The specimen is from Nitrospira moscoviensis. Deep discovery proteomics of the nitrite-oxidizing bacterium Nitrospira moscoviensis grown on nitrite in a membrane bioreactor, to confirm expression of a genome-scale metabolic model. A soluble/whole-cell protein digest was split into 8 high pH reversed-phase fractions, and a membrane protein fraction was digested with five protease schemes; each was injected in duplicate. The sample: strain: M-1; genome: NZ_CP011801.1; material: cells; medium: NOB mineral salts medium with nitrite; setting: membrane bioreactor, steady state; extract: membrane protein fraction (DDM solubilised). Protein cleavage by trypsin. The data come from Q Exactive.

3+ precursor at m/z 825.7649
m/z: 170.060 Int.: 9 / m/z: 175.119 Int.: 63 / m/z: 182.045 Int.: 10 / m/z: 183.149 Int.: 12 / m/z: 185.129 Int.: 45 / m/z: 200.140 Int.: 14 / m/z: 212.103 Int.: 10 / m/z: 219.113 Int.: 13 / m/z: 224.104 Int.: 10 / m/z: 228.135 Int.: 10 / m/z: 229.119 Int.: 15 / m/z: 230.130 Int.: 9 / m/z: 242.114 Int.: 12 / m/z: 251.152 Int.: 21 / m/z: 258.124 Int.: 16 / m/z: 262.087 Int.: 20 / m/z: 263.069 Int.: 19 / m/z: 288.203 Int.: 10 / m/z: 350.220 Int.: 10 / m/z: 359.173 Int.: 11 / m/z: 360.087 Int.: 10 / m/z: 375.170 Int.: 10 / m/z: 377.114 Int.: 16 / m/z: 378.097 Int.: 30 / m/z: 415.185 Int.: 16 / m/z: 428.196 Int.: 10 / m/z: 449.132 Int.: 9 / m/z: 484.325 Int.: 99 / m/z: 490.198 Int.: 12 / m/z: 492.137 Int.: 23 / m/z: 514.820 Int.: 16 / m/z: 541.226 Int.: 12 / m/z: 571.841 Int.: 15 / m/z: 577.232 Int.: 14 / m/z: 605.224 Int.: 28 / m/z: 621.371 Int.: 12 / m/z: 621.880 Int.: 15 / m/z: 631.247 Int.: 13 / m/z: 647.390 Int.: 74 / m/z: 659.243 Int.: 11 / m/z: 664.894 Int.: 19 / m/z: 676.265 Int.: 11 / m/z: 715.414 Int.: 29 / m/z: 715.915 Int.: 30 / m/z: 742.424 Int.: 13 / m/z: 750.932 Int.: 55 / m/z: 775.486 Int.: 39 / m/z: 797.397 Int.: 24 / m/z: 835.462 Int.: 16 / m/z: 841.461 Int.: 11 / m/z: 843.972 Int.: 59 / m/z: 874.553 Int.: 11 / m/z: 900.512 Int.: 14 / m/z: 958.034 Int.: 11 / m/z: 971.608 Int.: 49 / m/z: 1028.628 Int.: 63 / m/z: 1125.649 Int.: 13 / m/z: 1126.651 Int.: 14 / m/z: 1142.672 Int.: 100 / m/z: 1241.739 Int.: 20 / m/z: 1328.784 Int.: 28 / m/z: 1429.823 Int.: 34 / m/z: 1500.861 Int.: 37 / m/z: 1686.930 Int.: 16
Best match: AIDDM[Oxidation]NLWATSVNGPVKYPVIR (very high, 99%)
Molecular formula: C111H175N29O33S
Theoretical neutral mass: 2474.2628 Da
Precursor error: +4.1 ppm
Matched intensity: 82%
Bond coverage: 17 of 21
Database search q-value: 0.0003
Protein match: Plastocyanin-like domain-containing protein (NITMOv2_3660, A0A0K2GHG0)
Location: 456-477
Precursor neutral mass: 2474.273 Da
Matched peaks:
m/z: 170.060 Int.: 9 <unassigned> / m/z: 175.119 Int.: 63 <y1> / m/z: 182.045 Int.: 10 <unassigned> / m/z: 183.149 Int.: 12 <unassigned> / m/z: 185.129 Int.: 45 <b2> / m/z: 200.140 Int.: 14 <internal-NL-CO> / m/z: 212.103 Int.: 10 <unassigned> / m/z: 219.113 Int.: 13 <unassigned> / m/z: 224.104 Int.: 10 <unassigned> / m/z: 228.135 Int.: 10 <internal-NL> / m/z: 229.119 Int.: 15 <internal-ID> / m/z: 230.130 Int.: 9 <internal-WA-CO> / m/z: 242.114 Int.: 12 <unassigned> / m/z: 251.152 Int.: 21 <unassigned> / m/z: 258.124 Int.: 16 <internal-WA> / m/z: 262.087 Int.: 20 <internal-M[Oxidation]N> / m/z: 263.069 Int.: 19 <internal-DM[Oxidation]> / m/z: 288.203 Int.: 10 <y2> / m/z: 350.220 Int.: 10 <unassigned> / m/z: 359.173 Int.: 11 <internal-WAT> / m/z: 360.087 Int.: 10 <unassigned> / m/z: 375.170 Int.: 10 <internal-M[Oxidation]NL> / m/z: 377.114 Int.: 16 <internal-DM[Oxidation]N> / m/z: 378.097 Int.: 30 <internal-DDM[Oxidation]> / m/z: 415.185 Int.: 16 <b4> / m/z: 428.196 Int.: 10 <unassigned> / m/z: 449.132 Int.: 9 <unassigned> / m/z: 484.325 Int.: 99 <y4> / m/z: 490.198 Int.: 12 <internal-DM[Oxidation]NL> / m/z: 492.137 Int.: 23 <internal-DDM[Oxidation]N> / m/z: 514.820 Int.: 16 <y9++> / m/z: 541.226 Int.: 12 <unassigned> / m/z: 571.841 Int.: 15 <y10++> / m/z: 577.232 Int.: 14 <unassigned> / m/z: 605.224 Int.: 28 <unassigned> / m/z: 621.371 Int.: 12 <y11++> / m/z: 621.880 Int.: 15 <unassigned> / m/z: 631.247 Int.: 13 <unassigned> / m/z: 647.390 Int.: 74 <y5> / m/z: 659.243 Int.: 11 <b6-NH3> / m/z: 664.894 Int.: 19 <y12++> / m/z: 676.265 Int.: 11 <b6> / m/z: 715.414 Int.: 29 <y13++> / m/z: 715.915 Int.: 30 <y13++ isotope> / m/z: 742.424 Int.: 13 <y14-NH3++> / m/z: 750.932 Int.: 55 <y14++> / m/z: 775.486 Int.: 39 <y6> / m/z: 797.397 Int.: 24 <unassigned> / m/z: 835.462 Int.: 16 <y15-NH3++> / m/z: 841.461 Int.: 11 <unassigned> / m/z: 843.972 Int.: 59 <y15++> / m/z: 874.553 Int.: 11 <y7> / m/z: 900.512 Int.: 14 <y16++> / m/z: 958.034 Int.: 11 <unassigned> / m/z: 971.608 Int.: 49 <y8> / m/z: 1028.628 Int.: 63 <y9> / m/z: 1125.649 Int.: 13 <y10-NH3> / m/z: 1126.651 Int.: 14 <y10-NH3 isotope> / m/z: 1142.672 Int.: 100 <y10> / m/z: 1241.739 Int.: 20 <y11> / m/z: 1328.784 Int.: 28 <y12> / m/z: 1429.823 Int.: 34 <y13> / m/z: 1500.861 Int.: 37 <y14> / m/z: 1686.930 Int.: 16 <y15>